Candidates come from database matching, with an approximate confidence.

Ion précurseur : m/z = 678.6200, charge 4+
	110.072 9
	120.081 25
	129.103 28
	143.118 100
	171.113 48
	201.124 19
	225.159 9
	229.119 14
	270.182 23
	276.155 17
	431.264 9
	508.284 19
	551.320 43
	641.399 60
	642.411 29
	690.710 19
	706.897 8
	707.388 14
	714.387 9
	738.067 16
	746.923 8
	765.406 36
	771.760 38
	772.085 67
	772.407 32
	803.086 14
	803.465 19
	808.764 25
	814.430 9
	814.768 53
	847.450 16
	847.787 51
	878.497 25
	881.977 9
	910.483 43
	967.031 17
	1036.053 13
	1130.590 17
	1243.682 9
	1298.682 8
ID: GLVETAAHLGYSVVAIN[+0.9840]HIVDFKEK
Certainty: secure, 99%
Monoisotopic mass: 2710.4330 Da; Explained intensity: 69%; Backbone bonds with an ion: 17 of 24; Source protein: Ribonuclease P protein subunit p30 (RPP30, P78346); Position in protein: 20-44; Species: Homo sapiens; Measured neutral mass: 2710.451 Da; Stretches of unproven order: G1-L2, Y11-V13, V14-A15, V20-D21, F22-K23, E24-K25
Annotation: 110.072 (H immonium), 120.081 (F immonium), 129.103 (y(1)-H2O), 143.118 (a(2)), 171.113 (b(2)), 201.124 (VE-CO internal), 229.119 (VE internal), 270.182 (b(3)), 276.155 (y(2)), 508.284 (y(8)²⁺), 551.320 (y(4)), 690.710 (y(18)³⁺), 707.388 (y(12)²⁺), 714.387 (y(19)³⁺), 738.067 (y(20)³⁺), 765.406 (y(6)), 771.760 (y(21)³⁺), 814.768 (y(22)³⁺), 847.787 (y(23)³⁺), 878.497 (y(7)), 881.977 (y(15)²⁺), 910.483 (y(16)²⁺), 967.031 (y(17)²⁺), 1130.590 (y(9)), 1243.682 (y(10)), 1298.682 (b(13))

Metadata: organism=Homo sapiens. Cleavage enzyme: trypsin. Ions fragmented via HCD.